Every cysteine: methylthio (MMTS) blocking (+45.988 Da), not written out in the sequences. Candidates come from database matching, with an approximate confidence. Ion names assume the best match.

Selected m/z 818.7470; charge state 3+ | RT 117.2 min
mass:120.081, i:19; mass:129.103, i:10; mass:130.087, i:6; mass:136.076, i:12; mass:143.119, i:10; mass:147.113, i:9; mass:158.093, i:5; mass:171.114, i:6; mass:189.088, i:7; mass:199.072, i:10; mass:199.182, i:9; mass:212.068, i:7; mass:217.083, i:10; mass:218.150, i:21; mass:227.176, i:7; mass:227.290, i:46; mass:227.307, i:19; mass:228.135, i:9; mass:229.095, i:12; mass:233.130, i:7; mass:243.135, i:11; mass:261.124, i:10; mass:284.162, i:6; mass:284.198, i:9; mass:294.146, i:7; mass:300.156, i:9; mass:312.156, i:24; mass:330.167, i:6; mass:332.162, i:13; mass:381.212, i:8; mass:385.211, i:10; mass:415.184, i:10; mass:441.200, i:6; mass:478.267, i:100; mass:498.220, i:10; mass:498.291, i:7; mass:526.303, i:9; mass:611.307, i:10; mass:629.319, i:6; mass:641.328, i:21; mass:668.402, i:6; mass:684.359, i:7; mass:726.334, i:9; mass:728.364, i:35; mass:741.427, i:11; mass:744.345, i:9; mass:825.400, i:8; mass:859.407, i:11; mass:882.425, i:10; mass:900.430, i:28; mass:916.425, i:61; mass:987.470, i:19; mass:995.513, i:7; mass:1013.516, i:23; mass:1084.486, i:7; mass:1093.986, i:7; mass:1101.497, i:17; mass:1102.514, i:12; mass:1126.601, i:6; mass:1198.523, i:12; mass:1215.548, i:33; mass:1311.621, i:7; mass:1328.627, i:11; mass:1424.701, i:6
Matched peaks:
mz,ion
478.267,y4
916.425,y8
728.364,y6
1215.548,y11
900.430,b9
312.156,b3-H2O
1013.516,b10
218.150,y2
641.328,y5
987.470,y9
1101.497,y10
332.162,internal PYA
229.095,internal NN
1198.523,y11-NH3
136.076,imm. Y
1328.627,y12
859.407,y7
243.135,internal IE
611.307,b6-H2O
199.072,b2-H2O
415.184,internal EGLD
385.211,internal GLDV
143.119,internal GL-CO
217.083,b2
261.124,internal YP
129.103,y1-H2O
882.425,b9-H2O
498.220,b5-H2O
744.345,b7
726.334,b7-H2O
199.182,internal IL-CO
300.156,internal IEG
147.113,y1
284.198,internal GIL
228.135,internal IN
381.212,y3
825.400,b8-H2O
233.130,internal YP-CO
995.513,b10-H2O
227.176,internal IL
189.088,a2
1084.486,y10-NH3
1311.621,y12-NH3
1126.601,b11
171.114,internal GL
330.167,b3
441.200,b4-H2O
1424.701,y13-NH3
130.087,y1-NH3
629.319,b6
Likeliest peptide: ESIEGLDVGILINNAGMSYPYAK 99%
Mods: none
Calculated monoisotopic mass: 2453.2148 Da
Matched intensity: 81%
Neutral mass: 2453.219 Da
Order not fixed by the main ion series: E1-S2, E4-L6, V8-G9

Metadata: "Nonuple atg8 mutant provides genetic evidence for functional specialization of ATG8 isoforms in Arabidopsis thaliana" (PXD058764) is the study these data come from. The sample originates from Arabidopsis thaliana. The sample: strain: Col-0; material: seedlings, 7-day-old; extract: streptavidin pull-down of biotinylated proteins, on-bead trypsin digest. The enzyme used for digestion was trypsin. Tandem mass spectra were obtained on Orbitrap Exploris 480 by means of HCD fragmentation.